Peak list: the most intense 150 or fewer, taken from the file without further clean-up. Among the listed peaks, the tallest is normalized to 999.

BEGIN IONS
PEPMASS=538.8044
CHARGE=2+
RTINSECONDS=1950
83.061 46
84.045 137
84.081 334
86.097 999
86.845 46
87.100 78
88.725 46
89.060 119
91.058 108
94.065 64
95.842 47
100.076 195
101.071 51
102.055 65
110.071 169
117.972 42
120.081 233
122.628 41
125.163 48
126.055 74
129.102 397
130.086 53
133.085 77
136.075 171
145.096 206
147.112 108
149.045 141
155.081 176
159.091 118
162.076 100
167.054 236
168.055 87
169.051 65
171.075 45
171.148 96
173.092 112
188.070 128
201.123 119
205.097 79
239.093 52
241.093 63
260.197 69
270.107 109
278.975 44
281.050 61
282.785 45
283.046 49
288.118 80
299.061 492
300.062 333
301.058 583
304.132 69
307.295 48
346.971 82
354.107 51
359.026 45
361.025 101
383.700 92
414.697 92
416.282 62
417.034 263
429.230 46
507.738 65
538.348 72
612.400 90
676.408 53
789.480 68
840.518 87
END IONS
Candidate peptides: {"ATDILM[+15.9949]GVLK": "secure"}
Modifications: oxidation on M6 | Chemical formula: C47H85N11O15S | Calculated monoisotopic mass: 1075.5947 Da | Matched intensity: 36% | Bond coverage: 6 of 9 | Protein: ATP-dependent RNA helicase DHX15 (DHX15, O43143) | Protein positions: 268-277 | Stretches of unproven order: A1-T2, L5-M6, G7-V8
Explained peaks: y1 = 147.112, y2 = 260.197, y4 = 416.282, y6 = 676.408, y7 = 789.480, b2 = 173.092, b3 = 288.118, y1-H2O = 129.102, y1-NH3 = 130.086, y6-CH4SO = 612.400, y8-CH4SO = 840.518, b2-H2O = 155.081, b3-H2O = 270.107, a2 = 145.096, internal M[+15.9949]GV = 304.132, imm. K-NH3 = 84.081, imm. L/I = 86.097, imm. L/I isotope = 87.100

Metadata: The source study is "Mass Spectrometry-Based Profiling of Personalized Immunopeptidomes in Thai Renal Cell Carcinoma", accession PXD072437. In terms of species, the sample is from Homo sapiens. The sample: material: kidney tumour tissue; clinical group: renal cell carcinoma; extract: HLA class I immunopeptides (W6/32 immunoprecipitation); fraction: 7. The experiment did not involve protease digestion of the sample. Spectra were acquired on Q Exactive HF.